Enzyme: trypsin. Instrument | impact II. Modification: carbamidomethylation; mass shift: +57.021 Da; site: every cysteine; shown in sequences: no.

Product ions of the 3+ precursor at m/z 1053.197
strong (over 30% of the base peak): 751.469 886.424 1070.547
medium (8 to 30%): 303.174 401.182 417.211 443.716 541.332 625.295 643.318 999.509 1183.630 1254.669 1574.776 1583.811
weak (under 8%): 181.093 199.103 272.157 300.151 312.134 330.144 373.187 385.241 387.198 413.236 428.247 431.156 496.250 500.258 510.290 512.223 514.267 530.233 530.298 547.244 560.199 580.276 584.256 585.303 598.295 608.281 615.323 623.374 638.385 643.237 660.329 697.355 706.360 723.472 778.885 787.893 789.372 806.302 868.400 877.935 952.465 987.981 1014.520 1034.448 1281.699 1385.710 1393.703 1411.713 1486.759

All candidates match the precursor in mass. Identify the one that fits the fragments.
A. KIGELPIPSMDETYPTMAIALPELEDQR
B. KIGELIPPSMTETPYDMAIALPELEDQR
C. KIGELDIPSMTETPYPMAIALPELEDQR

KIGELPIPSMDETYPTMAIALPELEDQR, labeled A. Looking at matched b and y ions, we get 24 for A, 17 for B and 16 for C.

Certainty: high
Peak assignments:
- y2 +QR, 303.174
- y4 +ED, 547.244
- y5 +L, 660.329
- y6 +E, 789.372
- y7 +P, 886.424
- y7++, 443.716
- y8 +L, 999.509
- y8++, 500.258
- y9 +A, 1070.547
- y10 +I, 1183.630
- y11 +A, 1254.669
- y12 +M, 1385.710
- y13 +T, 1486.759
- y14 +P, 1583.811
- b4, 428.247
- b5 +L, 541.332
- b6 +P, 638.385
- b7 +I, 751.469
- b13, 1411.713
- b13++, 706.360
- b14 +Y, 1574.776
- b14++, 787.893
- b17++ +PTM, 952.465
- b18++ +A, 987.981
- y3-NH3, 401.182
- b13-H2O, 1393.703
- b13-H2O++, 697.355
- b14-H2O++, 778.885
- b16-H2O++, 877.935
- a7, 723.472
- internal IGEL, 413.236
- internal PSMD, 431.156
- internal PTMAI, 514.267
- internal PSMDE, 560.199
- internal PELED, 584.256
- internal PTMAIA, 585.303